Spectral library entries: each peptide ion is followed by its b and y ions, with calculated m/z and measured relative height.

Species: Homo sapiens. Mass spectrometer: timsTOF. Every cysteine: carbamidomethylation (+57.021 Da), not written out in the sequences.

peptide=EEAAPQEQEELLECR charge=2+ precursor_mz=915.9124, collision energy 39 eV
259.092 : 1000 [b2+]
330.130 : 585 [b3+]
401.167 : 387 [b4+]
577.276 : 351 [y4+]
690.360 : 504 [y5+]
948.445 : 559 [y7+]
1430.658 : 297 [y11+]
1572.732 : 297 [y13+]
1656.706 : 667 [b14+]

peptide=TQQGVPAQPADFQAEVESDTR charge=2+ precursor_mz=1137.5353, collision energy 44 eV
358.172 : 757 [b3+]
415.194 : 1000 [b4+]
514.262 : 682 [b5+]
607.268 : 738 [y5+]
682.352 : 365 [b7+]
706.337 : 430 [y6+]
810.410 : 523 [b8+]

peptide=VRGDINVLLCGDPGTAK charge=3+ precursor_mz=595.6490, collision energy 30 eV
313.198 : 237 [b3+]
319.198 : 122 [y3+]
376.219 : 228 [y4+]
377.714 : 378 [b7++]
403.179 : 253 [y8++]
428.225 : 414 [b4+]
434.256 : 391 [b8++]
459.721 : 285 [y9++]
473.272 : 619 [y5+]
490.798 : 404 [b9++]
516.263 : 429 [y10++]
541.309 : 327 [b5+]
588.299 : 461 [y6+]
645.320 : 468 [y7+]
655.352 : 1000 [b6+]
754.421 : 590 [b7+]
805.351 : 897 [y8+]
867.505 : 160 [b8+]
918.435 : 522 [y9+]
980.589 : 240 [b9+]
1031.519 : 208 [y10+]
1130.587 : 167 [y11+]

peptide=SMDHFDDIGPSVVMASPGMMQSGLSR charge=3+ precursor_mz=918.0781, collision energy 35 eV
432.257 : 436 [y4+]
471.166 : 291 [b4+]
481.190 : 311 [b8++]
509.700 : 297 [b9++]
519.289 : 291 [y5+]
532.255 : 1000 [y10++]
558.227 : 537 [b10++]
575.771 : 422 [y11++]
601.743 : 459 [b11++]
611.289 : 375 [y12++]
618.234 : 105 [b5+]
647.347 : 311 [y6+]
651.277 : 581 [b12++]
676.810 : 243 [y13++]
700.811 : 713 [b13++]
726.344 : 291 [y14++]
733.261 : 182 [b6+]
766.331 : 351 [b14++]
775.878 : 220 [y15++]
778.388 : 206 [y7+]
801.850 : 334 [b15++]
845.366 : 503 [b16++]
848.288 : 169 [b7+]
867.920 : 159 [y17++]
896.431 : 267 [y18++]
909.428 : 372 [y8+]
922.403 : 203 [b18++]
961.372 : 372 [b8+]
966.450 : 169 [y9+]
987.923 : 230 [b19++]
1010.487 : 287 [y20++]
1018.393 : 108 [b9+]
1053.444 : 564 [b20++]
1063.502 : 953 [y10+]
1068.000 : 155 [y21++]
1115.446 : 240 [b10+]
1117.473 : 189 [b21++]
1150.534 : 476 [y11+]
1160.989 : 196 [b22++]
1189.500 : 196 [b23++]
1202.478 : 253 [b11+]
1221.571 : 388 [y12+]
1246.042 : 297 [b24++]
1289.558 : 98 [b25++]
1301.547 : 287 [b12+]
1352.612 : 169 [y13+]
1400.615 : 439 [b13+]
1451.680 : 267 [y14+]
1602.693 : 196 [b15+]
1689.725 : 135 [b16+]

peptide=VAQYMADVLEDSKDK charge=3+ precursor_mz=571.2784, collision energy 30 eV
262.140 : 389 [y2+]
299.171 : 618 [b3+]
390.235 : 565 [y3+]
462.235 : 458 [b4+]
560.280 : 832 [y10++]
592.294 : 214 [y5+]
593.275 : 458 [b5+]
625.800 : 588 [y11++]
707.332 : 1000 [y12++]
721.336 : 275 [y6+]
834.420 : 466 [y7+]
878.408 : 588 [b8+]
933.489 : 359 [y8+]
1048.516 : 336 [y9+]
1119.553 : 794 [y10+]
1120.534 : 328 [b10+]
1250.593 : 427 [y11+]

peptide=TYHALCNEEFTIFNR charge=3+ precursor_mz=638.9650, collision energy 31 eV
325.685 : 288 [y5++]
399.219 : 306 [y6++]
402.177 : 132 [b3+]
430.690 : 220 [b7++]
436.230 : 361 [y3+]
463.740 : 170 [y7++]
473.214 : 192 [b4+]
495.211 : 186 [b8++]
549.314 : 118 [y4+]
559.732 : 260 [b9++]
585.283 : 167 [y9++]
586.298 : 221 [b5+]
633.266 : 146 [b10++]
650.362 : 1000 [y5+]
683.790 : 79 [b11++]
746.329 : 137 [b6+]
797.430 : 240 [y6+]
860.372 : 80 [b7+]
926.473 : 73 [y7+]
989.415 : 218 [b8+]
1118.457 : 52 [b9+]
1169.559 : 73 [y9+]
1265.526 : 45 [b10+]
1329.589 : 79 [y10+]
1366.573 : 63 [b11+]

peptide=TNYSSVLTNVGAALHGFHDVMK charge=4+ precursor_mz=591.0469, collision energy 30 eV
278.153 : 901 [y2+]
377.222 : 447 [y3+]
379.161 : 689 [b3+]
492.249 : 424 [y4+]
542.274 : 742 [y9++]
577.792 : 682 [y10++]
613.311 : 901 [y11++]
629.308 : 288 [y5+]
641.822 : 1000 [y12++]
652.294 : 364 [b6+]
691.356 : 697 [y13++]
748.377 : 280 [y14++]
765.378 : 303 [b7+]
776.376 : 303 [y6+]
793.402 : 455 [b16++]
798.901 : 303 [y15++]
833.397 : 606 [y7+]
855.443 : 492 [y16++]
904.977 : 742 [y17++]
948.493 : 674 [y18++]
970.456 : 212 [y8+]
1079.537 : 402 [b10+]
1083.540 : 439 [y9+]
1225.615 : 371 [y11+]

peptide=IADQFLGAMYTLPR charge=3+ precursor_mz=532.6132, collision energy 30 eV
272.172 : 598 [y2+]
385.256 : 795 [y3+]
486.303 : 541 [y4+]
575.282 : 697 [b5+]
649.367 : 1000 [y5+]
745.388 : 312 [b7+]
780.407 : 434 [y6+]
816.425 : 976 [b8+]
851.444 : 492 [y7+]
908.466 : 484 [y8+]

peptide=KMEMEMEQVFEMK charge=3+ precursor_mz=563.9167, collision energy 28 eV
260.143 : 351 [b2+]
278.153 : 187 [y2+]
389.185 : 438 [b3+]
407.196 : 667 [y3+]
520.226 : 427 [b4+]
521.241 : 479 [y8++]
554.264 : 491 [y4+]
649.268 : 269 [b5+]
651.282 : 474 [y10++]
653.333 : 1000 [y5+]
780.309 : 298 [b6+]
781.324 : 386 [y12++]
781.391 : 550 [y6+]
909.352 : 597 [b7+]
910.434 : 392 [y7+]
1037.410 : 784 [b8+]
1041.474 : 292 [y8+]
1136.479 : 363 [b9+]
1170.517 : 298 [y9+]
1412.589 : 339 [b11+]

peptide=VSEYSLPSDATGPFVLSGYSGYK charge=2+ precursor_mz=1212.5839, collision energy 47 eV
316.150 : 571 [b3+]
454.230 : 1000 [y4+]
479.214 : 353 [b4+]
566.246 : 362 [b5+]
617.293 : 130 [y5+]
674.314 : 420 [y6+]
679.330 : 223 [b6+]
761.346 : 344 [y7+]
776.383 : 339 [b7+]
874.430 : 585 [y8+]
973.499 : 268 [y9+]
978.441 : 411 [b9+]
1049.479 : 362 [b10+]
1150.526 : 263 [b11+]
1274.642 : 375 [y12+]
1375.689 : 357 [y13+]

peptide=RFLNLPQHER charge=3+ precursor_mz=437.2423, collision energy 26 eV
304.162 : 119 [y2+]
304.177 : 303 [b2+]
333.670 : 423 [y5++]
371.224 : 265 [b6++]
417.261 : 372 [b3+]
441.220 : 173 [y3+]
531.304 : 1000 [b4+]
568.304 : 137 [b9++]
569.279 : 372 [y4+]
577.309 : 229 [y9++]
644.388 : 327 [b5+]
666.332 : 726 [y5+]
779.416 : 152 [y6+]
869.499 : 113 [b7+]